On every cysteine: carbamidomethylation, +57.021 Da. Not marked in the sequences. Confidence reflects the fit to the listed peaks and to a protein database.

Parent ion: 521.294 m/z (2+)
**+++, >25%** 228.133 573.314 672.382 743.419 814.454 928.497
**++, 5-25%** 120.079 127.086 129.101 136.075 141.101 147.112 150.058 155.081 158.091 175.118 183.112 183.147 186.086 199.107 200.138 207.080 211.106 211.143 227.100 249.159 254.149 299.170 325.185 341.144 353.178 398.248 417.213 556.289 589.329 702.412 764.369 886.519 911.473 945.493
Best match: INAAVRPLGM
Probability: 99%
Alternatives: none close
Calculated monoisotopic mass: 1040.5801 Da
Share of listed intensity explained: 69%
Bond coverage: 8 of 9
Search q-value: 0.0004
Peptide ends: one end was not made by the enzyme
Ions assigned: 150.06 -> y_1; 207.08 -> y_2; 417.21 -> y_4; 573.31 -> y_5; 672.38 -> y_6; 743.42 -> y_7; 814.45 -> y_8; 928.50 -> y_9; 228.13 -> b_2; 299.17 -> b_3; 556.29 -> y_5-NH3; 911.47 -> y_9-NH3; 211.11 -> b_2-NH3; 353.18 -> b_4-NH3; 200.14 -> a_2; 158.09 -> NA-CO internal; 183.15 -> PL-CO internal; 186.09 -> NA internal; 211.14 -> PL internal; 398.25 -> AAVR internal

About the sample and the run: The protease used was trypsin. The spectra come from Orbitrap Exploris 480, and fragmentation was by HCD.